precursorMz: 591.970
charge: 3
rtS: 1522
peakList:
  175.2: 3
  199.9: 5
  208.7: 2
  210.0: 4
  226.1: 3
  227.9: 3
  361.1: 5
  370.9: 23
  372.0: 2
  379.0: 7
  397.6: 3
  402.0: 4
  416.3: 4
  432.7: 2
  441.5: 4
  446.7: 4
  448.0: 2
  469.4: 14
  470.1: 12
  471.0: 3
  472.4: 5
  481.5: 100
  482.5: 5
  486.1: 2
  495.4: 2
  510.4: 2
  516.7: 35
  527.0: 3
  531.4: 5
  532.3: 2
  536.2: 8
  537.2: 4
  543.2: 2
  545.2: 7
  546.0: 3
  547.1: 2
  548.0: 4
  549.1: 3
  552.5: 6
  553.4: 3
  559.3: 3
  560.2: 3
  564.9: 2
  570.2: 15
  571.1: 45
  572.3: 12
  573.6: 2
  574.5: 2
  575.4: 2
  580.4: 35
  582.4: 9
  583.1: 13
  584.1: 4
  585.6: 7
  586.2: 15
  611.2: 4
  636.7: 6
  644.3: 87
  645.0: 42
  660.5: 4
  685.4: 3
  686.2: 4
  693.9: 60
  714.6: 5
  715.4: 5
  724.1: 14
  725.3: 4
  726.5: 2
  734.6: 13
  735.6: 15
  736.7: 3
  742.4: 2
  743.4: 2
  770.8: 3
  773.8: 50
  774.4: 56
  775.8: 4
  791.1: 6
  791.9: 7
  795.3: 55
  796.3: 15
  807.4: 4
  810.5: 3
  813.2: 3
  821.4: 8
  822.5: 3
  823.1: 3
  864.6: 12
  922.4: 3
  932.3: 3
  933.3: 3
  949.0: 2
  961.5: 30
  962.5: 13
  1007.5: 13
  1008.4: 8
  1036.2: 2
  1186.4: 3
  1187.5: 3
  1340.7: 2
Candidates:
1. QVC(cam)VTPGAPGFEDKIR (confidence 99%)
Intensity explained: 43%; Cleavages seen: 11 of 15; Neutral mass: 1772.888 Da; Order not shown by the fragments: Q1-V2, T5-G7, K14-I15
Annotation:
| m/z | ion |
|---|---|
| 175.2 | y1 |
| 416.3 | y3 |
| 470.1 | b4-NH3 |
| 471.0 | b4-NH3 13C |
| 481.5 | y8++ |
| 516.7 | y9++ or y14+++ |
| 531.4 | y4 |
| 532.3 | y4 13C |
| 570.2 | b5-H2O |
| 586.2 | parent-H2O+++ |
| 644.3 | y12++ |
| 660.5 | y5 |
| 693.9 | y13++ |
| 742.4 | b7 |
| 774.4 | y14++ |
| 807.4 | y6 |
| 864.6 | y7 |
| 961.5 | y8 |
| 962.5 | y8 13C |

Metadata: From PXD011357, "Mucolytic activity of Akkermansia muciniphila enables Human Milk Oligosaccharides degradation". Sampled organism(s): Akkermansia muciniphila ATCC BAA-835. Experimental condition: strain: Muc T (ATCC BAA-835); material: cells; genotype: wild type; medium: basal medium with 0.5% purified mucin; time: 15 h. Cleavage enzyme: trypsin. MS2 spectra: CID, acquired on LTQ Orbitrap. Fragments were measured at unit resolution, so match them within 0.5 m/z.